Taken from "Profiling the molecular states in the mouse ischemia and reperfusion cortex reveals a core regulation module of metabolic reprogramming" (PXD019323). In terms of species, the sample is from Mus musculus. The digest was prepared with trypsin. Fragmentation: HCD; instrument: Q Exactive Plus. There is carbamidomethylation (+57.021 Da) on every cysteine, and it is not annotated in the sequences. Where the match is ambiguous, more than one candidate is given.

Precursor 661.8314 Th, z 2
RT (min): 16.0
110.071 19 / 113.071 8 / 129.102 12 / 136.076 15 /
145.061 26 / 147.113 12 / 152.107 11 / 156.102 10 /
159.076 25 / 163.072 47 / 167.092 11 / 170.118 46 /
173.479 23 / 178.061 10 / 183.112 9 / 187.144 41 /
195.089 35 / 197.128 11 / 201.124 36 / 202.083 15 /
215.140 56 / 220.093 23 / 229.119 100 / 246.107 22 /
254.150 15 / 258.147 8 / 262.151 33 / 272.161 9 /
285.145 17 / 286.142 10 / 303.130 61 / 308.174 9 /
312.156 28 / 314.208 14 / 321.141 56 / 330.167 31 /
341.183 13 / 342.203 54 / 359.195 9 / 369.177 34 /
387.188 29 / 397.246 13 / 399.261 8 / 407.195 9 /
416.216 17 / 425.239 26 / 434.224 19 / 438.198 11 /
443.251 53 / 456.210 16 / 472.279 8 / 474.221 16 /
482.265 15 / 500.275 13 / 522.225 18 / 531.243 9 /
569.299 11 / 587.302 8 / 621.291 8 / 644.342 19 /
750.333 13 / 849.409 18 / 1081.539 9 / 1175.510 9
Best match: ASTK(+86.04)VEVDMEK - weak, 40%
Neutral mass: 1321.648 Da
Fragment assignments: 159.076 (b2+) | 522.225 (y4+) | 849.409 (y7+) | 750.333 (y6+) | 147.113 (y1+) | 129.102 (y1-H2O+) | 407.195 (y3+) | 258.147 (y2-H2O+) | 621.291 (y5+)